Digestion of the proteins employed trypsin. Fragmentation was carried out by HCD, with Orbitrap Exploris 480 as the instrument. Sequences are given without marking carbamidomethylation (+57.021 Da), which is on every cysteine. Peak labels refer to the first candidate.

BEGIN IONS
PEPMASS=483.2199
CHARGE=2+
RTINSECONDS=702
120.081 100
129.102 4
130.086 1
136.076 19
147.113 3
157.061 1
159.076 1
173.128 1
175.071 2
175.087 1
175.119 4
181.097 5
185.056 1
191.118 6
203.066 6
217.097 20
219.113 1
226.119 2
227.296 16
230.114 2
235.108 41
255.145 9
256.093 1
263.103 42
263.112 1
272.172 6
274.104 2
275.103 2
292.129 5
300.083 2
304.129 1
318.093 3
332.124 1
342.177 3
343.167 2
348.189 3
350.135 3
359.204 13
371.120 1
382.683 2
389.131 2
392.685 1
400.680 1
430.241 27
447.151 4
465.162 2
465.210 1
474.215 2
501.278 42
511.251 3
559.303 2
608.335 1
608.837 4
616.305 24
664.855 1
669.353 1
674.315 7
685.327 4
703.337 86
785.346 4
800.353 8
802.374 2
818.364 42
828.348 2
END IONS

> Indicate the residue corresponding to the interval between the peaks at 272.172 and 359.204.
Subtraction gives 87.032, which matches the residue mass of serine (S) (87.032).

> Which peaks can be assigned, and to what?
175.119 = y1, 272.172 = y2, 359.204 = y3, 430.241 = y4, 501.278 = y5, 616.305 = y6, 703.337 = y7, 818.364 = y8, 263.103 = b2, 350.135 = b3, 465.162 = b4, 255.145 = y2-NH3, 342.177 = y3-NH3, 685.327 = y7-H2O, 343.167 = y7-H2O++, 800.353 = y8-H2O, 400.680 = y8-H2O++, 332.124 = b3-H2O, 447.151 = b4-H2O, 235.108 = a2, 474.215 = p-H2O++, 159.076 = internal-AS, 175.071 = internal-DS-CO, 185.056 = internal-DS-H2O, 203.066 = internal-DS, 230.114 = internal-AAS, 256.093 = internal-SDA-H2O, 274.104 = internal-SDA, 300.083 = internal-DSD-H2O, 318.093 = internal-DSD, 389.131 = internal-DSDA, 120.081 = imm(F)

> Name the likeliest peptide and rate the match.
* FDSDAASPR (0.99)

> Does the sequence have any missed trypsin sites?
The peptide contains none.

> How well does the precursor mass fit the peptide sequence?
Expected m/z 483.2198; deviation +0.2 ppm.

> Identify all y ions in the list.
y1, y2, y3, y4, y5, y6, y7 and y8.